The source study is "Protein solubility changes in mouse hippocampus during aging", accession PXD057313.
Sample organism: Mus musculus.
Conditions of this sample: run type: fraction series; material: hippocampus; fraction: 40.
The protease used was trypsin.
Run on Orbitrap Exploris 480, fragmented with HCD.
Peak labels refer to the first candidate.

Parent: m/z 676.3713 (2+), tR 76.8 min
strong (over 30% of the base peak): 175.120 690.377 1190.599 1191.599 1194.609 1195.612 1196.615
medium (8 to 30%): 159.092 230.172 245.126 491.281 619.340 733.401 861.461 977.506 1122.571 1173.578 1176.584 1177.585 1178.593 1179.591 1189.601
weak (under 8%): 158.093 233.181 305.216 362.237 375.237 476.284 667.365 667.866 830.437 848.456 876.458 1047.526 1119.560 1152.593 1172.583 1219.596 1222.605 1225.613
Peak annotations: y1 175.12 | y3 375.24 | y4 476.28 | y6 733.40 | y7 861.46 | b1 362.24 | b2 491.28 | b3 619.34 | b4 690.38 | b5 876.46 | b6 977.51 | y1-NH3 158.09 | y2-NH3 245.13 | a5 848.46 | parent-H2O²⁺ 667.37 | imm W 159.09 | cleaved tag 305.22 | parent-H2O²⁺ 13C 667.87
Candidates, best first: {"[+304.2071]-GEQAWTLSR": "99%"}
Modifications: a TMTpro tag on the N-terminus
Formula: C53[13C]7H95N15[15N]2O18
Theoretical neutral mass: 1350.7217 Da
Error: +4.7 ppm
Intensity explained: 28%
Protein: Protein zyg-11 homolog B (Zyg11b, Q3UFS0)
Residues: 613-621
Order taken from the database: L7-S8